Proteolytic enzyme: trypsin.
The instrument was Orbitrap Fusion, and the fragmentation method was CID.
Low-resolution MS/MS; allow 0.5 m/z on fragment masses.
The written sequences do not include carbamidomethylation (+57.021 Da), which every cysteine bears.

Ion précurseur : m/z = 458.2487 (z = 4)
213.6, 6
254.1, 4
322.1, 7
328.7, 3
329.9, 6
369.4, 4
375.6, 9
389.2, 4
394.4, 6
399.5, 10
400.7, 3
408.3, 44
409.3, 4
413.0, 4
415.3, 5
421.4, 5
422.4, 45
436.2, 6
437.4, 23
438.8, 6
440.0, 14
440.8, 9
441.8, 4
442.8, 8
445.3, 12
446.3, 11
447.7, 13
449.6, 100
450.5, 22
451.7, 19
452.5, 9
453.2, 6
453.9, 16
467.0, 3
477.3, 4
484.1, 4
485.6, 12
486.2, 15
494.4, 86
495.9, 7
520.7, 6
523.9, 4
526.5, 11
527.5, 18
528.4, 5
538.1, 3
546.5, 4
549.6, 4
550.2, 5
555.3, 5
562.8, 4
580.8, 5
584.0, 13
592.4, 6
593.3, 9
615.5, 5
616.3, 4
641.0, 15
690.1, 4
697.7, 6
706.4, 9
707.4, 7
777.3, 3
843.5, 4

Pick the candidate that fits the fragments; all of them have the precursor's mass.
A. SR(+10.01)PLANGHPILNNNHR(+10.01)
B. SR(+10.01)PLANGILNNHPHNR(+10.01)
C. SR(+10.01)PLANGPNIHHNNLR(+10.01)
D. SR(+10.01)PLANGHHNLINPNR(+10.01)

It is A, SR(+10.01)PLANGHPILNNNHR(+10.01).

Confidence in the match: 0.99
Peak assignments:
322.1 y2 +HR(+10.01)
436.2 y3 +N
550.2 y4 +N
777.3 y6 +LN
494.4 y8(2+) +PI
562.8 y9(2+) +H
375.6 y9(3+)
526.5 y14(3+)
254.1 b2 +SR(+10.01)
706.4 b7
843.5 b8 +H
422.4 b8(2+)
527.5 b10(2+) +PI
584.0 b11(2+) +L
641.0 b12(2+) +N
453.9 parent-H2O(4+)